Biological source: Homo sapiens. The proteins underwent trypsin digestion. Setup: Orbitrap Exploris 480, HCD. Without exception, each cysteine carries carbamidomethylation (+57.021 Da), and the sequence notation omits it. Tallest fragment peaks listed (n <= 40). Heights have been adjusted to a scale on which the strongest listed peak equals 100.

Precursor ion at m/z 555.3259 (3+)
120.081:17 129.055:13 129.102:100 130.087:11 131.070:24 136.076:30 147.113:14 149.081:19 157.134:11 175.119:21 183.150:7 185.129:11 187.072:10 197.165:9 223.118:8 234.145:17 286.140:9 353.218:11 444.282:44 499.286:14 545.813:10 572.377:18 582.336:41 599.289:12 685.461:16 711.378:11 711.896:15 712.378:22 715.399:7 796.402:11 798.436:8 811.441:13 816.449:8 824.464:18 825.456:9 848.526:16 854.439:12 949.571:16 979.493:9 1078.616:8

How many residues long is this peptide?
Residue count: 15.

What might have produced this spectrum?
  KLATATETYIKPISK, probability 99%

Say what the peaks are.
129.102: y1-H2O, 130.087: y1-NH3, 136.076: immonium Y, 147.113: y1, 234.145: y2, 444.282: y4, 572.377: y5, 685.461: y6, 711.896: y13++, 715.399: b7, 798.436: b8-H2O, 816.449: b8, 848.526: y7, 949.571: y8, 1078.616: y9

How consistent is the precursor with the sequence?
Calculated m/z: 555.3258; error: +0.1 ppm.

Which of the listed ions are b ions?
b7 and b8.

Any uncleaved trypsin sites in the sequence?
Yes, 1; the enzyme did not cut after K1.

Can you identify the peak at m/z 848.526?
That peak, m/z 848.526, is y7: the last 7 residues (YIKPISK), charge 1+.